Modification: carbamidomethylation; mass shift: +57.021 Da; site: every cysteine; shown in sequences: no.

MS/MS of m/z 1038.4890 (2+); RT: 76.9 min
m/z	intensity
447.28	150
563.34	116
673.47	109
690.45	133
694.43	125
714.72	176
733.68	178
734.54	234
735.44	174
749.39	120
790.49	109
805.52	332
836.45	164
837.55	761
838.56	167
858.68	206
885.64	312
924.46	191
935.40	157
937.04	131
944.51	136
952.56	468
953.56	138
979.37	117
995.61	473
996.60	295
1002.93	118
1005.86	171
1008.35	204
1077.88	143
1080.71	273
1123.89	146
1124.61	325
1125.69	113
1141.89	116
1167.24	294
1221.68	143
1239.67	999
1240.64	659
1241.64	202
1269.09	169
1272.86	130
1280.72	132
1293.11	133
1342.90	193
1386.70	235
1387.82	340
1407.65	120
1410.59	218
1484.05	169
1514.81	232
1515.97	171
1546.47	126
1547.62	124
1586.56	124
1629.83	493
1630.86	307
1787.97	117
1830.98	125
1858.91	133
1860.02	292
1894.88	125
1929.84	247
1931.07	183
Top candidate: (fo)-RLYGSEAFATDFQDSAAAK
Confidence in the match: 0.60
Alternative assignments: RLYGS(fo)EAFATDFQDSAAAK, probability 0.20
The site of the modification is ambiguous.
Protein: Alpha-1-antichymotrypsin (SERPINA3, P01011) | Location: 159-177
Interpreted peaks, assuming the first: y5 (447.28); y7-NH3 (673.47); y7 (690.45); b6 (734.54); b7 (805.52); y8 (837.55); y8 13C (838.56); b16-H2O++ (885.64); a8 (924.46); y9 or b8 (952.56); a9 (995.61); y11 (1124.61); y11 13C (1125.69); b11-H2O (1221.68); b11 (1239.67); b11 13C (1240.64); b12 (1386.70); b13 (1514.81); b13 13C (1515.97); b14 (1629.83); b14 13C (1630.86); b16 (1787.97); a17 (1830.98); b17 (1858.91); b18 (1929.84)

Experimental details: Origin (species): Homo sapiens. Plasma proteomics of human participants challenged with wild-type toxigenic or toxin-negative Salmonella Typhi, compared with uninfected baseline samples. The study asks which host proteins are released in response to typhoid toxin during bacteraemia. Sample conditions: material: blood plasma, immunodepleted of 14 abundant proteins. The sample was digested using trypsin. Mass spectrometer LTQ Orbitrap Elite, fragmentation CID. Expect fragment mass errors of up to 0.5 m/z.